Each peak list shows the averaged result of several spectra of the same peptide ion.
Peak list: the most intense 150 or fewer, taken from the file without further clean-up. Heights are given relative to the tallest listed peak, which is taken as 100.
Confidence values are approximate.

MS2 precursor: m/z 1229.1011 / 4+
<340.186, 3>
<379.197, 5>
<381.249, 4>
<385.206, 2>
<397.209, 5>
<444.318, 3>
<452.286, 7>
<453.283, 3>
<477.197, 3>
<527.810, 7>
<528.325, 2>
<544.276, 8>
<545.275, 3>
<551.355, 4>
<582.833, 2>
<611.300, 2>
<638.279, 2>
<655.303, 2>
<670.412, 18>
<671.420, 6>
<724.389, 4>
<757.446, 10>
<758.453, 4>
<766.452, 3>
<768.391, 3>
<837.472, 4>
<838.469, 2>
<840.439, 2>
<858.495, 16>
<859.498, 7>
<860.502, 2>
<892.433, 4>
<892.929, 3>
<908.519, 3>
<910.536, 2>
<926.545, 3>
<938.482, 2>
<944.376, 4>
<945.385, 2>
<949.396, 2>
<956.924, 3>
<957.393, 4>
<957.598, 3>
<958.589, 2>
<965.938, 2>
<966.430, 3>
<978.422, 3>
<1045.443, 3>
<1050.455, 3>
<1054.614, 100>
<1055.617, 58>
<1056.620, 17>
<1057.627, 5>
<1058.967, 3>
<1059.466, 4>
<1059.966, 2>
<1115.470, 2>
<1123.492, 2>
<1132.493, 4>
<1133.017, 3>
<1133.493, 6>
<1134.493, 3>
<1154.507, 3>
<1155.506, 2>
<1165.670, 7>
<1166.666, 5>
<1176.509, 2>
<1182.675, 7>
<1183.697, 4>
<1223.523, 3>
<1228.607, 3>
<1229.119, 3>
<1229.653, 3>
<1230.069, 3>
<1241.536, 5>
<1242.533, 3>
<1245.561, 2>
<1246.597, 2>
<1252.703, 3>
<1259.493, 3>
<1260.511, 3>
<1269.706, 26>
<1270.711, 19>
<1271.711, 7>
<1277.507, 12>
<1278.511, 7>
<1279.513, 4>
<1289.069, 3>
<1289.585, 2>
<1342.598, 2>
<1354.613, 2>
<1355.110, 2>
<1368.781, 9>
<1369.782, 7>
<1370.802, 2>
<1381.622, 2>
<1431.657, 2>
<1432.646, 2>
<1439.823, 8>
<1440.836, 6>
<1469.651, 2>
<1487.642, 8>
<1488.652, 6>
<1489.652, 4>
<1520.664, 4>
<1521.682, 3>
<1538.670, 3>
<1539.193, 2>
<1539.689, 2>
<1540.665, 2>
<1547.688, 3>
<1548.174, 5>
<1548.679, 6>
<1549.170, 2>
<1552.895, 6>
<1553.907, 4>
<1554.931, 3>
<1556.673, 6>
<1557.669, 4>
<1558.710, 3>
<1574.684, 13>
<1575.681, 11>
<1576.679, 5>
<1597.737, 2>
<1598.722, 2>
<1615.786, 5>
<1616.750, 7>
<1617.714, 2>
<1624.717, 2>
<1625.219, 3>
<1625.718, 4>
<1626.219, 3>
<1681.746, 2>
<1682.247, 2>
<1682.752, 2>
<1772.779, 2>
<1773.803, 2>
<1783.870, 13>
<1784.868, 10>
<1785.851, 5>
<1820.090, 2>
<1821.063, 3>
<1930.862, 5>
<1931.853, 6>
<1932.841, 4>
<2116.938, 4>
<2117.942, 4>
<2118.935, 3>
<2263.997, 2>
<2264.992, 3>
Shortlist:
  TMTPTYDAHDGSPLSPTSAWFGDSALSEGNPGILAVSQPVTSPEILAK (90%)
PTMs: none
Bond coverage: 19 of 47
Explained peaks: 444.318 y4; 670.412 y6; 757.446 y7; 858.495 y8; 1054.614 y10; 527.810 y10²⁺; 1182.675 y11; 1269.706 y12; 1368.781 y13; 1439.823 y14; 1552.895 y15; 1820.090 y18; 910.536 y18²⁺; 1277.507 b12; 1487.642 b14; 1574.684 b15; 1772.779 b17; 1930.862 b19; 965.938 b19²⁺; 2116.938 b20; 1058.967 b20²⁺; 2263.997 b21; 1132.493 b21²⁺; 1547.688 b30²⁺; 1624.717 b32²⁺; 1165.670 y11-NH3; 582.833 y11-H2O²⁺; 1252.703 y12-NH3; 1115.470 b10-H2O; 1259.493 b12-H2O; 1469.651 b14-H2O; 1556.673 b15-H2O; 956.924 b19-H2O²⁺; 1123.492 b21-H2O²⁺; 1538.670 b30-H2O²⁺; 1229.119 precursor⁴⁺; 340.186 int(PEI); 381.249 int(PGIL); 385.206 int(SPLS); 452.286 int(PGILA); 477.197 int(PTYD); 551.355 int(PGILAV); 611.300 int(PVTSPE); 453.283 int(PGILA) iso1; 671.420 y6 iso1; 758.453 y7 iso1; 859.498 y8 iso1; 860.502 y8 iso2; 966.430 b19²⁺ iso1; 1055.617 y10 iso1; 1056.620 y10 iso2; 1057.627 y10 iso3; 1059.466 b20²⁺ iso1; 1059.966 b20²⁺ iso2; 1166.666 y11-NH3 iso1; 1183.697 y11 iso1; 1260.511 b12-H2O iso1; 1270.711 y12 iso1; 1271.711 y12 iso2; 1278.511 b12 iso1; 1279.513 b12 iso2; 1369.782 y13 iso1; 1370.802 y13 iso2; 1440.836 y14 iso1; 1488.652 b14 iso1; 1489.652 b14 iso2; 1539.193 b30-H2O²⁺ iso1; 1539.689 b30-H2O²⁺ iso2; 1548.174 b30²⁺ iso1; 1548.679 b30²⁺ iso2; 1549.170 b30²⁺ iso3; 1553.907 y15 iso1; 1554.931 y15 iso2; 1557.669 b15-H2O iso1; 1575.681 b15 iso1; 1576.679 b15 iso2; 1625.219 b32²⁺ iso1; 1625.718 b32²⁺ iso2; 1626.219 b32²⁺ iso3; 1773.803 b17 iso1; 1931.853 b19 iso1; 1932.841 b19 iso2; 2117.942 b20 iso1; 2118.935 b20 iso2; 2264.992 b21 iso1

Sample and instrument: Sample organism: Mus musculus. Fragmented using HCD.